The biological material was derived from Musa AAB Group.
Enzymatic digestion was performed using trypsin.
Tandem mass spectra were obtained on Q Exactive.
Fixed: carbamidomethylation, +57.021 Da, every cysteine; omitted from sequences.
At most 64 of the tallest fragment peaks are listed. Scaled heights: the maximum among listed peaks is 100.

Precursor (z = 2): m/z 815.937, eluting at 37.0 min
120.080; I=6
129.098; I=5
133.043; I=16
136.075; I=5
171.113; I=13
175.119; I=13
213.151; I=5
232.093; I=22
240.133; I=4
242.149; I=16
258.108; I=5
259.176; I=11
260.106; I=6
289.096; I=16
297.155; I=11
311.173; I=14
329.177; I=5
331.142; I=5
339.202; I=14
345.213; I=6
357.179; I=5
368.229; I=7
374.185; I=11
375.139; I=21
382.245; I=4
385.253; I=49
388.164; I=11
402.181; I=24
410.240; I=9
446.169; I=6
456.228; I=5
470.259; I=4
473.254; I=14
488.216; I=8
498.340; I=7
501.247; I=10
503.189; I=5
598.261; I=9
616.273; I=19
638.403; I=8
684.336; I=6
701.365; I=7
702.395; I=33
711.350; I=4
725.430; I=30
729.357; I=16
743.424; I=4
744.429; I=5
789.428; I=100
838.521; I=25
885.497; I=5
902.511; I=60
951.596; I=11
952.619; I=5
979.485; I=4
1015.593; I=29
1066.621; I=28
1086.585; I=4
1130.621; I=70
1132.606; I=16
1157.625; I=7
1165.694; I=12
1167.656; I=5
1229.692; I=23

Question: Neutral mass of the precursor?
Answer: In daltons, 1629.859, from (m/z − 1.00728) × 2.

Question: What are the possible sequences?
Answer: LGACVDLISGM(ox)IPIR
Confidence in the match: firm, 99%

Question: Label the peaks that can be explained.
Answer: C(cam) immonium at 133.043, b2 at 171.113, y1 at 175.119, b3 at 242.149, int. CV at 260.106, int. GAC at 289.096, int. ACV at 331.142, y3-NH3 at 368.229, a4 at 374.185, y3 at 385.253, int. GACV at 388.164, b4 at 402.181, int. ACVD at 446.169, a5 at 473.254, int. CVDL at 488.216, y4 at 498.340, b5 at 501.247, b6-H2O at 598.261, b6 at 616.273, a7 at 701.365, y6 at 702.395, b7-H2O at 711.350, y7-CH4SO at 725.430, b7 at 729.357, y7 at 789.428, y8 at 902.511, y9-CH4SO at 951.596, y9 at 1015.593, y10-CH4SO at 1066.621, y10 at 1130.621, y11-CH4SO at 1165.694, y11 at 1229.692

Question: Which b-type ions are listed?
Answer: b2, b3, b4, b5, b6 and b7.

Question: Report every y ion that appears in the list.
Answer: y1, y3, y4, y6, y7, y8, y9, y10 and y11.

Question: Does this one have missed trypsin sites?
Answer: Count: 0.

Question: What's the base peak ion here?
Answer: At m/z 789.428: y7, corresponding to the last 7 residues (SGMIPIR), charge 1+.